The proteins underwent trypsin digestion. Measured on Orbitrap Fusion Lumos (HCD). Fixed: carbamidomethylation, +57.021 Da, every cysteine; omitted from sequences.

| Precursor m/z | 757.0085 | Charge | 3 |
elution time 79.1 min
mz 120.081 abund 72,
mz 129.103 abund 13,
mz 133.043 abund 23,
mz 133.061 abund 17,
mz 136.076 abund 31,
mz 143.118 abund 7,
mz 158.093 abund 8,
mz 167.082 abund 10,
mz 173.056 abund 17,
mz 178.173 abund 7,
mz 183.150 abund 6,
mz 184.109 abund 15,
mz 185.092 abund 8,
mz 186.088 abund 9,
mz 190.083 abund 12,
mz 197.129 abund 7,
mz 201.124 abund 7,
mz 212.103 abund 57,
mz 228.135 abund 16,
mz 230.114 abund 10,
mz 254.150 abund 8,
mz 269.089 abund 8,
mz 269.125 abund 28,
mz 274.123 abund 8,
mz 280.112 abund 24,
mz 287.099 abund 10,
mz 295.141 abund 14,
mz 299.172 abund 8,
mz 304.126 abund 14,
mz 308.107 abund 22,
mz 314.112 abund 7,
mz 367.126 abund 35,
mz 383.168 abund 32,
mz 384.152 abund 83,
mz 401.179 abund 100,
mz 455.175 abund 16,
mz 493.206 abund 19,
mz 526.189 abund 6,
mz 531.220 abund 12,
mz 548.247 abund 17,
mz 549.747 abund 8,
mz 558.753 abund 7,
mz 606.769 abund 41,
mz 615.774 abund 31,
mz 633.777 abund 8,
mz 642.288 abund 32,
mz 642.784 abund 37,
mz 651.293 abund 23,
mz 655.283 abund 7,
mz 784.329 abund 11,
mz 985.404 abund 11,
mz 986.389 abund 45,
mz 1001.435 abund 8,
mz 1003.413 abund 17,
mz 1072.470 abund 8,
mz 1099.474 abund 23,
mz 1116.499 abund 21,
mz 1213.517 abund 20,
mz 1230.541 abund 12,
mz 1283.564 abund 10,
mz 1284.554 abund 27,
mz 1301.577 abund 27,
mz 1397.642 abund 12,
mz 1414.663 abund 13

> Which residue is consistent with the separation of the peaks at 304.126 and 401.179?
The gap amounts to 97.053; the matching residue is proline (P) at residue mass 97.053.

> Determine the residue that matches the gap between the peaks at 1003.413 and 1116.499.
It works out to 113.086, which fits leucine or isoleucine (L/I) (residue mass 113.084).

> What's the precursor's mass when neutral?
2268.004 Da, i.e. (m/z − 1.00728) × 3.

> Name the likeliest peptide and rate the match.
QTFTGHESDINAICFFPNGN
Confidence: 0.99

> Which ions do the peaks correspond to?
y4 401.179, y4-NH3 384.152, imm(F) 120.081, b2-H2O 212.103, b9-NH3 986.389, b11-H2O^2 606.769, b12-NH3^2 642.784, y4-H2O 383.168, b12-H2O^2 642.288, b11^2 615.774, internal-PNG 269.125, b12-NH3 1284.554, b12 1301.577, internal-CF-CO 280.112, b12^2 651.293, b10-NH3 1099.474, imm(C(cam)) 133.043, internal-CF 308.107, b10 1116.499, b11-NH3 1213.517, b9-H2O^2 493.206, y1 133.061, y2-NH3 173.056, b9 1003.413, y5 548.247, internal-IN 228.135, internal-CFF 455.175, y3 304.126, b13 1414.663, y2 190.083, y5-NH3 531.220, b13-NH3 1397.642, b11 1230.541, b9-H2O 985.404, b7-NH3 784.329, y3-NH3 287.099, b2 230.114, b12-H2O 1283.564, internal-NA 186.088, internal-INA 299.172, internal-IC 274.123, b10-H2O^2 549.747, internal-NA-CO 158.093, b10^2 558.753, b6-NH3 655.283

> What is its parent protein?
Guanine nucleotide-binding protein G(I)/G(S)/G(T) subunit beta-1 (GNB1, P62873, Homo sapiens), residues 220 to 239 (other genes whose proteins hold it: 3).

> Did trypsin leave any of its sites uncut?
None present.